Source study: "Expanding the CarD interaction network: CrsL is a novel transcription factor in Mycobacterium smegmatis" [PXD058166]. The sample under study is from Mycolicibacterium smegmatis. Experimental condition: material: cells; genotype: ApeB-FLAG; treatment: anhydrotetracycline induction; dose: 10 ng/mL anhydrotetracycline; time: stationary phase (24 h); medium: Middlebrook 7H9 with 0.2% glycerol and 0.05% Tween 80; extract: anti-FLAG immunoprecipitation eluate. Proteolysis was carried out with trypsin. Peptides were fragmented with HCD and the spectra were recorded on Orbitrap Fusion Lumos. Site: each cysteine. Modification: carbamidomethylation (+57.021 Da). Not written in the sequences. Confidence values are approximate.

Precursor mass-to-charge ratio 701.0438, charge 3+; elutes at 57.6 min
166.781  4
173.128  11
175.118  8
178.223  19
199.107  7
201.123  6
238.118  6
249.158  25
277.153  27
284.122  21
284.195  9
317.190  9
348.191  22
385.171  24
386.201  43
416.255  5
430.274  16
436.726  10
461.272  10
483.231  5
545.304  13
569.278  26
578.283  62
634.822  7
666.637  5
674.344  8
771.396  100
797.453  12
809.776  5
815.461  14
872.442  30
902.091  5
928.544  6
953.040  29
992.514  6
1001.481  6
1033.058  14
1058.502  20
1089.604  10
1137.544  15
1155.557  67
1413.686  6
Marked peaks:
175.118  y1
199.107  int. TP
249.158  a2
277.153  b2
284.122  int. PGE
284.195  int. ALV
317.190  y3
348.191  b3
385.171  int. PGET
386.201  y7²⁺
430.274  y4
436.726  y8²⁺
461.272  b4
545.304  y5
569.278  y11-H2O²⁺
578.283  y11²⁺
634.822  y12²⁺
674.344  y6
771.396  y7
815.461  b8-H2O
872.442  y8
928.544  b9-H2O
1001.481  y9
1058.502  y10
1137.544  y11-H2O
1155.557  y11
Candidate: YLALVATTLPGETPEDIAAR
Chance of being right: 0.99
Could also be: none found
Molecular formula: C94H153N23O31
Monoisotopic mass: 2100.1103 Da
Mass error: -0.3 ppm
Explained intensity: 80%
Cleavages seen: 14 of 19
Protein: Glycosyl hydrolase family protein 76 (MSMEG_0740, A0QQF8)
Residues: 267-286
Organism: Mycolicibacterium smegmatis
Observed mass: 2100.110 Da
Order not shown by the fragments: Y1-L2, V5-T8